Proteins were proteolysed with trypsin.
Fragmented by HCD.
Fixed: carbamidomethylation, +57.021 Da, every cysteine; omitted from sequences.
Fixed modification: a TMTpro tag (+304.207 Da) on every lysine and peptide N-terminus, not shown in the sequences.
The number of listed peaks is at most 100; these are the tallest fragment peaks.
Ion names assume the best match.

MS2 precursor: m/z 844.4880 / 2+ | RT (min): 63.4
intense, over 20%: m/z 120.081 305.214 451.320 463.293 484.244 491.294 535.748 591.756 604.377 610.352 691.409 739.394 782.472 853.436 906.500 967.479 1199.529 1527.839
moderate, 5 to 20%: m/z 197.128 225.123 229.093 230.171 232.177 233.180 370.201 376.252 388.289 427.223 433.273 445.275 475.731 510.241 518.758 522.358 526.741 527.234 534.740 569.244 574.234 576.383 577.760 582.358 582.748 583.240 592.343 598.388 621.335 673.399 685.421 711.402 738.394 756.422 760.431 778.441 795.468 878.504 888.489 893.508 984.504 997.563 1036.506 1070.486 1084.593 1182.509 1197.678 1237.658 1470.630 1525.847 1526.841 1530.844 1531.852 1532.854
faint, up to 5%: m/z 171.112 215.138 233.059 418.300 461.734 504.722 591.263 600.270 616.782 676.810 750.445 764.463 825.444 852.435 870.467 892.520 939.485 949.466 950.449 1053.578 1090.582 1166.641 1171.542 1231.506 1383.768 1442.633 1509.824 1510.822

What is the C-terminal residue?
Lysine, i.e. K.

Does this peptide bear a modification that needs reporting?
Nope.

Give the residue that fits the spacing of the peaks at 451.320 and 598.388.
Subtraction gives 147.068, which matches the residue mass of phenylalanine (F) (147.068).

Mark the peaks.
451.320 y1 +K, 598.388 y2 +F, 685.421 y3 +S, 782.472 y4 +P, 997.563 y6 +SQ, 1084.593 y7 +S, 1197.678 y8 +L, 491.294 b1 +W, 604.377 b2 +L, 691.409 b3 +S, 778.441 b4 +S, 906.500 b5 +Q, 1090.582 b7 +PS, 1237.658 b8 +F, 764.463 y4-H2O, 892.520 y5-H2O, 893.508 y5-NH3, 673.399 b3-H2O, 760.431 b4-H2O, 888.489 b5-H2O, 576.383 a2, 750.445 a4, 878.504 a5, 120.081 imm(F), 305.214 tag ion

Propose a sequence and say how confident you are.
WLSSQPSFK
Probability: 99%
Lower-ranked matches: n/a

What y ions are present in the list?
y1, y2, y3, y4, y6, y7 and y8.

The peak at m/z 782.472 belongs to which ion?
The identity of the m/z 782.472 peak is y4: the last 4 residues (PSFK), charge 1+.